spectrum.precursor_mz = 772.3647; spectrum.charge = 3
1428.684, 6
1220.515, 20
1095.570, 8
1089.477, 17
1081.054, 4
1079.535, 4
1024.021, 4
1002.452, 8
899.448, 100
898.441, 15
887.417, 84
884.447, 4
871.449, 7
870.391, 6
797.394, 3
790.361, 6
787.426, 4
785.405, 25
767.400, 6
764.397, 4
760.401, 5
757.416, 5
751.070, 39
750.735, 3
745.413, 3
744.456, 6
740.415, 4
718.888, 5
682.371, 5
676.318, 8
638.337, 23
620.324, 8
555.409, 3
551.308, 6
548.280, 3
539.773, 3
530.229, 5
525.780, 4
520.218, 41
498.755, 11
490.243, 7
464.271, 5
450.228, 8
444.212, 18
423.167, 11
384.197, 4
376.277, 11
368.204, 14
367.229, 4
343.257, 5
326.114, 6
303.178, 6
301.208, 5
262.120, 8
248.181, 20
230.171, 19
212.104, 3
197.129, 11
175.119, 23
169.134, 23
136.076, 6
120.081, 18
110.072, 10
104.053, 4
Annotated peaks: 175.119 is y1 +R | 326.114 is y2 +C(triox) | 423.167 is y3 +P | 520.218 is y4 +P | 676.318 is y5 +R | 790.361 is y6 +N | 887.417 is y7 +P | 444.212 is y7^2+ | 1002.452 is y8 +D | 1089.477 is y9 +S | 1220.515 is y10 +M | 301.208 is b1 +(tmt)-A | 464.271 is b2 +Y | 551.308 is b3 +S | 638.337 is b4 +S | 785.405 is b5 +F | 899.448 is b6 +N | 1095.570 is b8 +PV | 898.441 is b14^2+ | 870.391 is y7-17 | 620.324 is b4-18 | 767.400 is b5-18 | 871.449 is a6 | 169.134 is int PV-28 | 197.129 is int PV | 212.104 is int NP | 262.120 is int FN | 368.204 is int PNR | 530.229 is int PVMSD | 104.053 is imm M | 120.081 is imm F | 136.076 is imm Y | 230.171 is cleaved tag
Candidate peptides:
1. (tmt)-AYSSFNPVMSDPNRPPC(triox)R	90%
Elemental formula: C95[13C]4H152N27[15N]O32S2
Monoisotopic mass: 2314.0673 Da
Precursor error: +2.1 ppm
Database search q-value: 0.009
Species: Rattus norvegicus
Stretches of unproven order: P7-V8

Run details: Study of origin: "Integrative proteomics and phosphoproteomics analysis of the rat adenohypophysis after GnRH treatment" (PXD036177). The sample derives from Rattus norvegicus. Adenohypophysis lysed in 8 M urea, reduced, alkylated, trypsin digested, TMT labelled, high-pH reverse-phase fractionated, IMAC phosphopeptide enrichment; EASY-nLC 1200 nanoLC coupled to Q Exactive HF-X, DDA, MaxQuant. Sample details: material: adenohypophysis; multiplexed conditions: negative control and GnRH (gonadorelin) treated. The enzyme used for digestion was trypsin. Peptide fragmentation: HCD.